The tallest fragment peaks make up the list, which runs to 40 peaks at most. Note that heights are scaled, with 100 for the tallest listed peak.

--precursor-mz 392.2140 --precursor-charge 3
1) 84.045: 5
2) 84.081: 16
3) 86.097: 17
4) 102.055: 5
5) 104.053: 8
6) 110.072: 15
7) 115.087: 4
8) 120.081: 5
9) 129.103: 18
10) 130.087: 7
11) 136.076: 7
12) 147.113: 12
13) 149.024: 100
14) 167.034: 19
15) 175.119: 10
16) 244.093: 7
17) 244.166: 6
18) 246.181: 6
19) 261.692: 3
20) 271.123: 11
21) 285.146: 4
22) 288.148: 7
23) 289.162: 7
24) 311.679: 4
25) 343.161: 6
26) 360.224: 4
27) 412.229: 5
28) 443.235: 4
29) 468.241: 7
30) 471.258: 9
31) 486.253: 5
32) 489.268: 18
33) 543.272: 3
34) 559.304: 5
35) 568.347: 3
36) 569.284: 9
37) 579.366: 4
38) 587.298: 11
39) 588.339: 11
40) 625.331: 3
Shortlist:
#1 MRPTTVENVK 99%
Chemical formula: C49H87N15O16S
Calculated mass: 1173.6176 Da
Mass error: +2.2 ppm
Bonds covered: 7 of 9
Protein: Bifunctional 3'-5' exonuclease/ATP-dependent helicase WRN (WRN, Q14191)
Neutral mass: 1173.620 Da
What each peak is:
1) 84.045: 5 <immonium E-H2O>
2) 84.081: 16 <immonium K-NH3>
3) 86.097: 17 <n/a>
4) 102.055: 5 <immonium E>
5) 104.053: 8 <immonium M>
6) 110.072: 15 <n/a>
7) 115.087: 4 <n/a>
8) 120.081: 5 <n/a>
9) 129.103: 18 <y1-H2O>
10) 130.087: 7 <y1-NH3>
11) 136.076: 7 <n/a>
12) 147.113: 12 <y1>
13) 149.024: 100 <n/a>
14) 167.034: 19 <n/a>
15) 175.119: 10 <n/a>
16) 244.093: 7 <n/a>
17) 244.166: 6 <n/a>
18) 246.181: 6 <y2>
19) 261.692: 3 <n/a>
20) 271.123: 11 <b2-NH3>
21) 285.146: 4 <b5-H2O²⁺>
22) 288.148: 7 <b2>
23) 289.162: 7 <n/a>
24) 311.679: 4 <n/a>
25) 343.161: 6 <int VEN>
26) 360.224: 4 <y3>
27) 412.229: 5 <n/a>
28) 443.235: 4 <n/a>
29) 468.241: 7 <b4-H2O>
30) 471.258: 9 <y4-H2O>
31) 486.253: 5 <b4>
32) 489.268: 18 <y4>
33) 543.272: 3 <n/a>
34) 559.304: 5 <a5>
35) 568.347: 3 <n/a>
36) 569.284: 9 <b5-H2O>
37) 579.366: 4 <n/a>
38) 587.298: 11 <b5>
39) 588.339: 11 <y5>
40) 625.331: 3 <n/a>

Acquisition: The sample originates from Homo sapiens. Enzyme used for proteolysis: trypsin. Tandem mass spectra were obtained by HCD.